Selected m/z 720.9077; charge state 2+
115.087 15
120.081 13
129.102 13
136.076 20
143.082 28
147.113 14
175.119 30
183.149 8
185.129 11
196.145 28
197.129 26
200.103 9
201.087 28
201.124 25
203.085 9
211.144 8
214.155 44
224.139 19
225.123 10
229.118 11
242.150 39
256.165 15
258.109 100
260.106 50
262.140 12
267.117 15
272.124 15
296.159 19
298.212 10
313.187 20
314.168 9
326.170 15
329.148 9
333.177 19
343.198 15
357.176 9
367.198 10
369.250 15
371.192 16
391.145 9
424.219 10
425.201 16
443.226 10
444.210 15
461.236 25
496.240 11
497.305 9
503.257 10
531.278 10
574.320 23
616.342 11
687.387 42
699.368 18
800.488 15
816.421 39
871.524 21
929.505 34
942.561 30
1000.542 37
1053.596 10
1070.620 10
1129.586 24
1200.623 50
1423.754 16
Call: AADLQAALLIQADK - high, 99%
Formula: C63H109N17O21
Calculated monoisotopic mass: 1439.7984 Da
Precursor error: +1.7 ppm
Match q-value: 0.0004
Measured neutral mass: 1439.801 Da
Peak labels: 147.113 is y1 +K; 262.140 is y2 +D; 333.177 is y3 +A; 461.236 is y4 +Q; 574.320 is y5 +I; 800.488 is y7 +LL; 871.524 is y8 +A; 942.561 is y9 +A; 1070.620 is y10 +Q; 143.082 is b2 +AA; 258.109 is b3 +D; 371.192 is b4 +L; 129.102 is y1-18; 443.226 is y4-18; 444.210 is y4-17; 1053.596 is y10-17; 115.087 is a2; 343.198 is a4; 256.165 is internal AAL; 298.212 is internal ALL; 313.187 is internal LQA; 357.176 is internal DLQ; 369.250 is internal AALL

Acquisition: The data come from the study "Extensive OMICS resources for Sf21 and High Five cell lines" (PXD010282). The study covers Spodoptera frugiperda and Trichoplusia ni. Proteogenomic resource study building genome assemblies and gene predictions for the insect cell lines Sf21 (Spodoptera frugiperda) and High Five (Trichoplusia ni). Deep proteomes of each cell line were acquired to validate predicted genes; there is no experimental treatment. For digestion, trypsin was used. Peaks come from MaxQuant's processed lists, in which most multiply charged fragments are given as 1+.